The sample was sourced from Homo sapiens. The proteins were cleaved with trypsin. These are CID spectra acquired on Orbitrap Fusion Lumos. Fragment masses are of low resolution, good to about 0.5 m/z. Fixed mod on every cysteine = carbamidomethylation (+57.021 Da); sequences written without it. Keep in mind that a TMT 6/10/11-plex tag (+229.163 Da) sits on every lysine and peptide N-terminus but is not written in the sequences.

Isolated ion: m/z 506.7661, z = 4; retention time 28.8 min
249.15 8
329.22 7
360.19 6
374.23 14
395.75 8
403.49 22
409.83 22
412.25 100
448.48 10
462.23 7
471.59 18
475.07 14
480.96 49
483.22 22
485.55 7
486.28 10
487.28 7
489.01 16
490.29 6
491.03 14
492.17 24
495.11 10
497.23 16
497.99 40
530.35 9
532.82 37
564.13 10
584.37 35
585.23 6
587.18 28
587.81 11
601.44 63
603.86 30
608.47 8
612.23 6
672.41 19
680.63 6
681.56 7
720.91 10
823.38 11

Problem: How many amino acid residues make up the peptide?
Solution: The peptide has 16 residues.

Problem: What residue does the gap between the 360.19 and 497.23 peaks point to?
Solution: The distance between the peaks is 137.04, which fits the residue mass of histidine (H), 137.06.

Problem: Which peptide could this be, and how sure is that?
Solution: VPSAPHFVHPNDHANR
Certainty: near certain
Not ruled out: n/a

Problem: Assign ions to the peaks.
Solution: {"y(4)++": 249.15, "b(1)": 329.22, "y(3)": 360.19, "b(6)++": 409.83, "y(7)++": 412.25, "y(8)++": 480.96, "b(7)++": 483.22, "y(4)": 497.23, "y(9)++": 530.35, "b(8)++": 532.82, "b(4)": 584.37, "b(4) isotope": 585.23, "b(9)++": 601.44, "y(10)++": 603.86, "y(5)": 612.23, "y(11)++": 672.41, "b(5)": 681.56, "y(12)++": 720.91, "y(7)": 823.38}